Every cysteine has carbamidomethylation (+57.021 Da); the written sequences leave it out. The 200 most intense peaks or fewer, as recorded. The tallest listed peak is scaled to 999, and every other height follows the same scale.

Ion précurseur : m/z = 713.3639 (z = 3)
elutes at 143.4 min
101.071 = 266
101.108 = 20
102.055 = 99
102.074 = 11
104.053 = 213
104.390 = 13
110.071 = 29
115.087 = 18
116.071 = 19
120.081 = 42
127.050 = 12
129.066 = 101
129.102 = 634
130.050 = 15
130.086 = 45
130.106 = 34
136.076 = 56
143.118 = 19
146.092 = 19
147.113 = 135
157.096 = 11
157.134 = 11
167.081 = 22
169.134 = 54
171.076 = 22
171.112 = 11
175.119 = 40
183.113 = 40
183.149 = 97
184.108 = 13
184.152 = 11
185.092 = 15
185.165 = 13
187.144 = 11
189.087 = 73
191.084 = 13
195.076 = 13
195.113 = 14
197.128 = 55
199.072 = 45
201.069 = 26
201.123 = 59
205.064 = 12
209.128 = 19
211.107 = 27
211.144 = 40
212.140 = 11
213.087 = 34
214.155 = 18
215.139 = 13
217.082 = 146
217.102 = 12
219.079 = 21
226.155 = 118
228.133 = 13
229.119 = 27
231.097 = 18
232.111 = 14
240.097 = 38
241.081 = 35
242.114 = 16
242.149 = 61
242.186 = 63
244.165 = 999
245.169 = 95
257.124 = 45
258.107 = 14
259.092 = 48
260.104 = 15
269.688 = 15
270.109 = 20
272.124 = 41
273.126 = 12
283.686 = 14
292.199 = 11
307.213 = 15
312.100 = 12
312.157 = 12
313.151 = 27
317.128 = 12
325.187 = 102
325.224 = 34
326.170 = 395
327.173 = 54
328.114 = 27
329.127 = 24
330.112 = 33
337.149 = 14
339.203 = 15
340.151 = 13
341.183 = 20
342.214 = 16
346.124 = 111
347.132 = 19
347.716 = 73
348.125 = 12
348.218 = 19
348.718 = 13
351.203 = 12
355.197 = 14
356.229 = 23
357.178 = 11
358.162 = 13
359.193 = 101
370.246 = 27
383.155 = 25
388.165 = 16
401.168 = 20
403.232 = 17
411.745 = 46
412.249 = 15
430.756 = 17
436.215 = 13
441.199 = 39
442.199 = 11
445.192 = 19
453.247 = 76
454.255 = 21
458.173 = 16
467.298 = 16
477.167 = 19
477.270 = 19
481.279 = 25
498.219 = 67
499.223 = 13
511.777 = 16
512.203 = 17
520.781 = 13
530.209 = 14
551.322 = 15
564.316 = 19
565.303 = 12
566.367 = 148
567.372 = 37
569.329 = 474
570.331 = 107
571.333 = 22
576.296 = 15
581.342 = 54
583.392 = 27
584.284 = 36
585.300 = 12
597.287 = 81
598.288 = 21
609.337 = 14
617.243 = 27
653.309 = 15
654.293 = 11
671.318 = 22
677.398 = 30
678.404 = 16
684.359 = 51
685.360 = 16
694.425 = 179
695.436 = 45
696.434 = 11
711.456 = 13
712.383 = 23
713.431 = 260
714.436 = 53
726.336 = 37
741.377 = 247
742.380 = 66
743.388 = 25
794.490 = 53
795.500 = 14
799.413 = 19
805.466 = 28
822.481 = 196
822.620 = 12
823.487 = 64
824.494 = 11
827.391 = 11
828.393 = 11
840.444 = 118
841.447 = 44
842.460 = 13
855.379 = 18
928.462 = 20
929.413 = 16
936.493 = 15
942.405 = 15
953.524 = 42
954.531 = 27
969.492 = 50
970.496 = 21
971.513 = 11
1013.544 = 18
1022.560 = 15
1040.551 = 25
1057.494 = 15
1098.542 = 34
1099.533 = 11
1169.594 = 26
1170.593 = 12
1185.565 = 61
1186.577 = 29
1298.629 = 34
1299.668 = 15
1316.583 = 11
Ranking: {"GAIKPVQQMSEEVGDPIDPK": "near certain"}
Molecular formula: C92H152N24O32S
Error: -1.2 ppm
Backbone bonds with an ion: 17 of 19
Assignments:
m/z 244.165: y2
m/z 129.102: y1-H2O
m/z 569.329: y5
m/z 326.170: int DPI
m/z 101.071: a2
m/z 741.377: y7
m/z 104.053: imm M
m/z 822.481: b8
m/z 694.425: b7
m/z 566.367: b6
m/z 217.082: int SE
m/z 147.113: y1
m/z 840.444: y8
m/z 226.155: y2-H2O
m/z 346.124: int SEE
m/z 570.331: y5 iso1
m/z 325.187: int PVQ
m/z 359.193: y3
m/z 129.066: b2
m/z 102.055: imm E
m/z 183.149: int PI-CO
m/z 245.169: y2 iso1
m/z 453.247: int PVQQ
m/z 347.716: b7²⁺
m/z 189.087: int SE-CO
m/z 742.380: y7 iso1
m/z 823.487: b8 iso1
m/z 242.186: int IK
m/z 1185.565: y11
m/z 242.149: b3
m/z 201.123: int EV-CO
m/z 197.128: int PV
m/z 169.134: int PV-CO
m/z 327.173: int DPI iso1
m/z 794.490: a8
m/z 684.359: y6
m/z 969.492: y9
m/z 259.092: int EE
m/z 411.745: b8²⁺
m/z 130.086: y1-NH3
m/z 257.124: int QQ
m/z 199.072: int SE-H2O
m/z 841.447: y8 iso1
m/z 953.524: b9
m/z 272.124: int VGD
m/z 211.144: int PI
m/z 441.199: int DPID
m/z 567.372: b6 iso1
m/z 584.284: y11-H2O²⁺
m/z 241.081: int EE-H2O
m/z 1298.629: b12
m/z 213.087: int DP
m/z 325.224: int KPV
m/z 1098.542: y10
m/z 130.106: y1-H2O iso1
m/z 330.112: int MSE-H2O
m/z 677.398: b7-NH3
m/z 1186.577: y11 iso1
m/z 805.466: b8-NH3
m/z 211.107: int EV-H2O
m/z 229.119: int EV
m/z 370.246: b4
m/z 328.114: int SEE-H2O
m/z 954.531: b9 iso1
m/z 201.069: int MS-H2O
m/z 1169.594: b11
m/z 743.388: y7 iso2
m/z 1040.551: b10
m/z 571.333: y5 iso2
m/z 671.318: int PVQQMS
m/z 219.079: int MS
m/z 454.255: int PVQQ iso1
m/z 970.496: y9 iso1
m/z 401.168: int EVGD
m/z 270.109: int GDP
m/z 101.108: imm K
m/z 341.183: y3-H2O
m/z 477.167: int MSEE
m/z 348.218: b7²⁺ iso1
m/z 445.192: int SEEV
m/z 477.270: b9²⁺
m/z 231.097: int EE-CO
m/z 214.155: a3
m/z 403.232: b8-NH3²⁺
m/z 678.404: b7-NH3 iso1
m/z 388.165: int QQM
m/z 467.298: b5
m/z 685.360: y6 iso1
m/z 511.777: b10-H2O²⁺
m/z 936.493: b9-NH3
m/z 551.322: y5-H2O
m/z 576.296: b11-H2O²⁺
m/z 185.092: int DP-CO
m/z 260.104: int QM
m/z 339.203: b7-NH3²⁺
m/z 1022.560: b10-H2O
m/z 412.249: b8²⁺ iso1
m/z 795.500: a8 iso1
m/z 232.111: int QM-CO
m/z 283.686: b6²⁺
m/z 358.162: int EEV
m/z 191.084: int MS-CO
m/z 228.133: y4-NH3²⁺
m/z 520.781: b10²⁺
m/z 348.718: b7²⁺ iso2
m/z 340.151: int EEV-H2O
m/z 273.126: int VGD iso1
m/z 1170.593: b11 iso1
m/z 348.125: int MSE
m/z 585.300: b11²⁺
m/z 824.494: b8 iso2
m/z 442.199: int DPID iso1
m/z 184.152: int PI-CO iso1
m/z 827.391: y15-H2O²⁺
m/z 102.074: a2 iso1
m/z 157.096: int VG

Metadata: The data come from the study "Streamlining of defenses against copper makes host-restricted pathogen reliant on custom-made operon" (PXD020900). Sample origin: Bordetella bronchiseptica. The sample: material: cells; medium: Stainer-Scholte medium. Digested with trypsin. The experiment used Q Exactive as its mass spectrometer.